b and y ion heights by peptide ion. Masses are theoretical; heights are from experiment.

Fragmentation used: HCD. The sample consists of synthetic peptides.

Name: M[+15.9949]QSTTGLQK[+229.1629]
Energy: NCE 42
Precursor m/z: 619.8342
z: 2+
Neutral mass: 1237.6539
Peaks
276.101 Th / 44 (b2)
363.133 Th / 12 (b3)
376.276 Th / 100 (y1)
504.334 Th / 62 (y2)
617.418 Th / 16 (y3)
674.440 Th / 55 (y4)
775.488 Th / 31 (y5)
876.535 Th / 16 (y6)
963.567 Th / 25 (y7)
//

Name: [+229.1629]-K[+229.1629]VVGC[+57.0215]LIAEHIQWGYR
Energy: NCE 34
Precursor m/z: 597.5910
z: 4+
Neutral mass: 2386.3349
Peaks
175.119 Th / 12 (y1)
294.218 Th / 3 (b1++)
343.752 Th / 6 (b2++)
393.286 Th / 7 (b3++)
395.204 Th / 13 (y3)
421.797 Th / 4 (b4++)
480.246 Th / 23 (y7++)
501.812 Th / 29 (b5++)
522.646 Th / 53 (b10+++)
544.767 Th / 4 (y8++)
558.354 Th / 65 (b6++)
560.341 Th / 11 (b11+++)
580.286 Th / 4 (y9++)
581.283 Th / 30 (y4)
603.027 Th / 21 (b12+++)
614.896 Th / 51 (b7++)
650.415 Th / 59 (b8++)
684.061 Th / 5 (b14+++)
709.342 Th / 62 (y5)
714.936 Th / 100 (b9++)
738.415 Th / 3 (b15+++)
783.466 Th / 10 (b10++)
801.896 Th / 3 (y13++)
822.426 Th / 30 (y6)
959.485 Th / 9 (y7)
1088.527 Th / 5 (y8)
1159.564 Th / 3 (y9)
//

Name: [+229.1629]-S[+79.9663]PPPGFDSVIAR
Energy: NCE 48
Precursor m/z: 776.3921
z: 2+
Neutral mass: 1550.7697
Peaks
175.119 Th / 72 (y1)
246.156 Th / 16 (y2)
359.240 Th / 9 (y3)
397.169 Th / 32 (b1)
458.309 Th / 7 (y4)
481.259 Th / 7 (y9++)
529.785 Th / 8 (y10++)
545.341 Th / 100 (y5)
591.274 Th / 3 (b3)
660.367 Th / 9 (y6)
745.348 Th / 2 (b5)
807.436 Th / 4 (y7)
864.457 Th / 12 (y8)
961.510 Th / 25 (y9)
1058.563 Th / 18 (y10)
1155.616 Th / 13 (y11)
//

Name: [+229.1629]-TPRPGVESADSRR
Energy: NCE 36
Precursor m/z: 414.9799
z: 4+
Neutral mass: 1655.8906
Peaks
175.119 Th / 22 (y1)
209.630 Th / 100 (y3++)
267.143 Th / 1 (y4++)
292.690 Th / 5 (b3++)
331.220 Th / 13 (y2)
346.178 Th / 3 (y6++)
358.516 Th / 2 (y10+++)
369.727 Th / 3 (b5++)
410.699 Th / 1 (y7++)
418.252 Th / 2 (y3)
419.261 Th / 5 (b6++)
442.901 Th / 2 (y12+++)
460.233 Th / 3 (y8++)
483.782 Th / 8 (b7++)
488.744 Th / 5 (y9++)
494.934 Th / 1 (b12+++)
527.298 Th / 6 (b8++)
537.270 Th / 10 (y10++)
562.817 Th / 3 (b9++)
620.330 Th / 31 (b10++)
663.847 Th / 1 (y12++)
//

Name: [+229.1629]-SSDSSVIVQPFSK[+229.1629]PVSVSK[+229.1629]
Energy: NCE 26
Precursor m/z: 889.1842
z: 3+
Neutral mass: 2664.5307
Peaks
317.202 Th / 8 (b1)
376.276 Th / 20 (y1)
404.234 Th / 5 (b2)
423.268 Th / 1 (y6++)
463.308 Th / 20 (y2)
519.261 Th / 41 (b3)
562.376 Th / 9 (y3)
601.897 Th / 10 (y7++)
606.293 Th / 8 (b4)
645.413 Th / 15 (y8++)
649.408 Th / 22 (y4)
693.325 Th / 25 (b5)
718.948 Th / 2 (y9++)
748.477 Th / 5 (y5)
767.474 Th / 66 (y10++)
792.394 Th / 61 (b6)
831.503 Th / 12 (y11++)
845.529 Th / 100 (y6)
881.037 Th / 17 (y12++)
905.478 Th / 59 (b7)
911.012 Th / 49 (b13++)
937.579 Th / 9 (y13++)
959.538 Th / 2 (b14++)
987.114 Th / 4 (y14++)
1004.546 Th / 47 (b8)
1009.072 Th / 10 (b15++)
1030.630 Th / 3 (y15++)
1052.588 Th / 6 (b16++)
1074.146 Th / 14 (y16++)
1102.122 Th / 4 (b17++)
1132.605 Th / 45 (b9)
1145.638 Th / 2 (b18++)
1175.175 Th / 4 (y18++)
1202.787 Th / 7 (y7)
1289.819 Th / 9 (y8)
1436.888 Th / 5 (y9)
1463.758 Th / 3 (b12)
1533.940 Th / 29 (y10)
1661.999 Th / 5 (y11)
1761.068 Th / 2 (y12)
//

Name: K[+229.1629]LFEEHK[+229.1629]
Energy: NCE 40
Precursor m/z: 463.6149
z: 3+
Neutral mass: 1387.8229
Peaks
257.171 Th / 43 (y2++)
321.692 Th / 2 (y3++)
376.276 Th / 100 (y1)
459.748 Th / 2 (y5++)
471.349 Th / 64 (b2)
513.335 Th / 32 (y2)
618.418 Th / 22 (b3)
642.377 Th / 9 (y3)
747.460 Th / 13 (b4)
771.420 Th / 9 (y4)
876.503 Th / 8 (b5)
918.488 Th / 3 (y5)
//

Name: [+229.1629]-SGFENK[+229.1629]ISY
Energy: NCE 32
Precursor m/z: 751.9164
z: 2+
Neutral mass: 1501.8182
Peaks
317.202 Th / 19 (b1)
374.224 Th / 13 (b2)
521.292 Th / 14 (b3)
561.321 Th / 81 (b6++)
617.863 Th / 100 (b7++)
650.335 Th / 34 (b4)
661.379 Th / 64 (b8++)
739.455 Th / 14 (y4)
764.378 Th / 18 (b5)
853.498 Th / 30 (y5)
982.541 Th / 14 (y6)
1129.609 Th / 9 (y7)
1186.631 Th / 30 (y8)
//